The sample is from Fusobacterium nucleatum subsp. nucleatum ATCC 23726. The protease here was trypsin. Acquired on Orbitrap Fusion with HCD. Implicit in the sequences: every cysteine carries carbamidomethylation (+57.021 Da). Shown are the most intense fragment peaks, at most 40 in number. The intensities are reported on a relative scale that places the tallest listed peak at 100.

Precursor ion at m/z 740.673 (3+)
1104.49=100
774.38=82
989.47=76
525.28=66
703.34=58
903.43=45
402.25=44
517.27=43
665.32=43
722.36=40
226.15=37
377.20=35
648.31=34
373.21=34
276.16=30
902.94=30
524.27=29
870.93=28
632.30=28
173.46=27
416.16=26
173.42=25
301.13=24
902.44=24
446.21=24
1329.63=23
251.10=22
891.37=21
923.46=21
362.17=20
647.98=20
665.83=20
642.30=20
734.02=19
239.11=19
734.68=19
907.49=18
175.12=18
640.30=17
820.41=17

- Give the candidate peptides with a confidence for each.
  N(deam)YHTLM(ox)NPKDSQAADDQVR (prob. 90%)

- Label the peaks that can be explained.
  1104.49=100 y10
774.38=82 y7
989.47=76 y9
525.28=66 unassigned
703.34=58 y6
903.43=45 y16^2 M+1
402.25=44 y3
517.27=43 y4
665.32=43 y12^2
722.36=40 y13^2
226.15=37 PK internal
377.20=35 unassigned
648.31=34 y17^3 M+1
373.21=34 unassigned
276.16=30 unassigned
902.94=30 y16^2
524.27=29 unassigned
870.93=28 y16-CH4SO^2
632.30=28 y5
173.46=27 unassigned
416.16=26 b3
173.42=25 unassigned
301.13=24 YH internal
902.44=24 y8
446.21=24 unassigned
1329.63=23 y12
251.10=22 a2
891.37=21 b7
923.46=21 unassigned
362.17=20 unassigned
647.98=20 y17^3
665.83=20 unassigned
642.30=20 unassigned
734.02=19 unassigned
239.11=19 HT internal
734.68=19 parent-H2O^3
907.49=18 unassigned
175.12=18 y1
640.30=17 unassigned
820.41=17 unassigned